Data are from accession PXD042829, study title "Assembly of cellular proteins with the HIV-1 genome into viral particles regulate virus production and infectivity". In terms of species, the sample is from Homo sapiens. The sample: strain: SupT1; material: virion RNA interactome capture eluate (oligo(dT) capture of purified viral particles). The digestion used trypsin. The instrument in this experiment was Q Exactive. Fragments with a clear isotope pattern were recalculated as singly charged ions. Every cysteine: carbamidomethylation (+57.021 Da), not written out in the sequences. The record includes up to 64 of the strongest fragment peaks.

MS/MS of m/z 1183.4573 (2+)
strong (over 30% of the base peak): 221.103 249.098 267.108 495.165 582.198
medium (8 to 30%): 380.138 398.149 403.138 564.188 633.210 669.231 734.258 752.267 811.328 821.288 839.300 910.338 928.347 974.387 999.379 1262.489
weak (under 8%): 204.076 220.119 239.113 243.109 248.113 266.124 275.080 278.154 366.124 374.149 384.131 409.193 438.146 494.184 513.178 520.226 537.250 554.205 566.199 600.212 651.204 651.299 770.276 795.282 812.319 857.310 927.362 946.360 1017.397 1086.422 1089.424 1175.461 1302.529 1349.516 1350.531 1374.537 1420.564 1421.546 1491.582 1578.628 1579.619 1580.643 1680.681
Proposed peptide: Q(deam)HMDSSTSAASSSNYCNQMMK (99%)
Modifications: deamidation on Q1 | Molecular formula: C91H144N28O38S4 | Calculated monoisotopic mass: 2364.9079 Da | Precursor mass error: -3.3 ppm | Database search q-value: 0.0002
Fragment matches:
y2 278.154
y3 409.193
y4 537.250
y5 651.299
y6 811.328
y7 974.387
y9 1175.461
y10 1262.489
y11 1349.516
y12 1420.564
y13 1491.582
y14 1578.628
y17++ 927.362
b2 267.108
b3 398.149
b4 513.178
b5 600.212
b9 946.360
b10 1017.397
y4-NH3 520.226
b2-H2O 249.098
b3-H2O 380.138
b4-H2O 495.165
b5-H2O 582.198
b6-H2O 669.231
b7-H2O 770.276
b8-H2O 857.310
b9-H2O 928.347
b10-H2O 999.379
b11-H2O 1086.422
b14-H2O 1374.537
a2 239.113
int. NQ 243.109
int. CN 275.080
int. NQM 374.149
int. HMD 384.131
int. CNQ 403.138
int. NYC 438.146
int. YCNQ 566.199
y11 M+1 1350.531
y14 M+1 1579.619